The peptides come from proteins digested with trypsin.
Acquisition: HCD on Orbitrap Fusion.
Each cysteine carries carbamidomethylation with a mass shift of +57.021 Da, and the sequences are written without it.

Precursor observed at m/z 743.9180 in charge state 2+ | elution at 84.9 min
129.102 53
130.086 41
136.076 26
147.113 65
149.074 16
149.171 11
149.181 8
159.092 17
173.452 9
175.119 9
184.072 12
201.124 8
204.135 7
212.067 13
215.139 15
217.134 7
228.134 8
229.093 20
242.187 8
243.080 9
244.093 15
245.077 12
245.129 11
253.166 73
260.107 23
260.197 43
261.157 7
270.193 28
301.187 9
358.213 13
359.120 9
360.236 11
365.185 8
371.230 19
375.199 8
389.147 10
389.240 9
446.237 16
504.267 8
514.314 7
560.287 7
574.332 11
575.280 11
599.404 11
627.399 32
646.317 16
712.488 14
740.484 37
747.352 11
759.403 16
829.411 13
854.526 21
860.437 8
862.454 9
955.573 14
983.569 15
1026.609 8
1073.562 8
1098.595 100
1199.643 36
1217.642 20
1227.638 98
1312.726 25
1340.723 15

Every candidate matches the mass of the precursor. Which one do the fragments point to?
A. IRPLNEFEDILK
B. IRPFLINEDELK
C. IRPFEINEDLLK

B (IRPFLINEDELK). Matched b and y ions per candidate: 6 for A, 16 for B and 7 for C.

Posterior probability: 99%
Marked peaks:
147.113	y1
260.197	y2
389.240	y3
504.267	y4
747.352	y6
860.437	y7
1217.642	y10
270.193	b2
514.314	b4
627.399	b5
740.484	b6
854.526	b7
983.569	b8
1098.595	b9
1227.638	b10
1340.723	b11
129.102	y1-H2O
130.086	y1-NH3
242.187	y2-H2O
371.230	y3-H2O
1199.643	y10-H2O
253.166	b2-NH3
599.404	a5
712.488	a6
955.573	a8
1312.726	a11
217.134	internal PF-CO
228.134	internal IN
244.093	internal NE
245.077	internal ED
245.129	internal PF
358.213	internal PFL
359.120	internal NED